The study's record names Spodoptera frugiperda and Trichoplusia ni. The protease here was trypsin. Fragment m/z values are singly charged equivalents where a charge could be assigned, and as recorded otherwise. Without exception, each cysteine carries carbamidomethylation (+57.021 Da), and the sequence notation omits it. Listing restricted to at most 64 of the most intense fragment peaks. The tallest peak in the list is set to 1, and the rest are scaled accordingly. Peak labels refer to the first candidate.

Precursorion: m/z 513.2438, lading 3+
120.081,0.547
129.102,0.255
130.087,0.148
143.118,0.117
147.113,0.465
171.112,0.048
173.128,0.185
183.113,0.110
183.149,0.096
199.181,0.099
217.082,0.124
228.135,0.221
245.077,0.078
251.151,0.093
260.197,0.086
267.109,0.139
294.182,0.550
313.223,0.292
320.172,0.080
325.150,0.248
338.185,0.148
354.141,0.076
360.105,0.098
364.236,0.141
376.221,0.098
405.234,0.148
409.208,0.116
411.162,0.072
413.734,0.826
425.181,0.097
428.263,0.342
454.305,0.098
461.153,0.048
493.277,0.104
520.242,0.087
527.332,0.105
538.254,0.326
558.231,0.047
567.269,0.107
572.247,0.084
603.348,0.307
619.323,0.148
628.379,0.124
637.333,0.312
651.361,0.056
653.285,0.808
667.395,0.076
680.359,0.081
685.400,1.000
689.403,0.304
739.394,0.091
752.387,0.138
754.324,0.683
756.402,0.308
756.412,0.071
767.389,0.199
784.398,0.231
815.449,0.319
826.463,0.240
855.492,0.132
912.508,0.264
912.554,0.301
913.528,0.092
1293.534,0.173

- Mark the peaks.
  147.11 y1 +K, 294.18 y2 +F, 409.21 y3 +D, 538.25 y4 +E, 653.29 y5 +N[+0.9840], 754.32 y6 +T, 364.24 b3 +IIH, 493.28 b4 +E, 637.33 b6 +SG, 784.40 b7 +F, 129.10 y1-H2O, 130.09 y1-NH3, 520.24 y4-H2O, 1293.53 y11-H2O, 619.32 b6-H2O, 199.18 a2, 756.40 a7, 354.14 int. HES, 360.11 int. N[+0.9840]ED, 411.16 int. HESG, 461.15 int. TN[+0.9840]ED, 120.08 Imm-F

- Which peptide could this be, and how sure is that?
  1) IIHESGFTN[+0.9840]EDFK (99%)

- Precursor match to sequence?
  By calculation the m/z is 513.2438, which means an error of 0.0 ppm.

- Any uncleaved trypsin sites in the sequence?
  No missed cleavages.

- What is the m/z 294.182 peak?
  m/z 294.182 corresponds to y2, i.e. the last 2 residues (FK), charge 1+.